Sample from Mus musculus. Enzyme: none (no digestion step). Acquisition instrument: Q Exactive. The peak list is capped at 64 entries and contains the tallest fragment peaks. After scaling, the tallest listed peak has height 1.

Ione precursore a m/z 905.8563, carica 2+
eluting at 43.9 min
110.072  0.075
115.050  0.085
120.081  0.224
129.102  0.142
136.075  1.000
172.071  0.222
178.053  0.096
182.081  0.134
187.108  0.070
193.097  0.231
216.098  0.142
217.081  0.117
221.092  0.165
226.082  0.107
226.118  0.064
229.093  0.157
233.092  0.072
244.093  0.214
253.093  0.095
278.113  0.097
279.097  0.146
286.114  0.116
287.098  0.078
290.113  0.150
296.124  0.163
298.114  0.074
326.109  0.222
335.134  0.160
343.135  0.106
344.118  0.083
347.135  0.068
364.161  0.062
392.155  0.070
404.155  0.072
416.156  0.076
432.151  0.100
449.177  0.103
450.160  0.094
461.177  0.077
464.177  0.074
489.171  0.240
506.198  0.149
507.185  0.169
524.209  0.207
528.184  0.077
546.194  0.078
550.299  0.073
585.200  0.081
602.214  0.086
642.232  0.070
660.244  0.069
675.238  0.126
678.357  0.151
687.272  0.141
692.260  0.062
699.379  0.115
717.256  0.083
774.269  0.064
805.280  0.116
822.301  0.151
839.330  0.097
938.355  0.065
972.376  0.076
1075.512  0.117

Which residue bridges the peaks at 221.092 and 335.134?
The interval measures 114.042 and matches asparagine (N), residue mass 114.043.

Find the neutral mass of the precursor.
Taking the proton mass 1.00728 off the m/z and then multiplying by 2 gives 1809.698 Da.

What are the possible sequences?
GYNEGGNFGGGNYGGGGNY
Chance of being right: 99%

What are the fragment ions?
* 115.05 = int. GG
* 120.08 = F immonium
* 136.08 = Y immonium
* 172.07 = int. GN
* 182.08 = y1
* 193.10 = a2
* 216.10 = int. NE-CO
* 221.09 = b2
* 226.08 = int. NE-H2O
* 229.09 = int. GGN
* 244.09 = int. NE
* 278.11 = y2-H2O
* 279.10 = y2-NH3
* 286.11 = int. GGGN
* 296.12 = y2
* 335.13 = b3
* 392.16 = y4-H2O
* 450.16 = y5-NH3
* 464.18 = b4
* 507.19 = y6-NH3
* 524.21 = y6
* 675.24 = b7-NH3
* 687.27 = y7
* 692.26 = b7
* 822.30 = b8-NH3
* 839.33 = b8
* 972.38 = y11

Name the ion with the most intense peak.
At m/z 136.075 the ion is Y immonium, which denotes the immonium ion of tyrosine.

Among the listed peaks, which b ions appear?
b2, b3, b4, b7 and b8.

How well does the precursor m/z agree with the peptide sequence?
The calculated m/z equals 905.8562; accordingly, the error equals +0.1 ppm.

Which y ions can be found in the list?
y1, y2, y6, y7 and y11.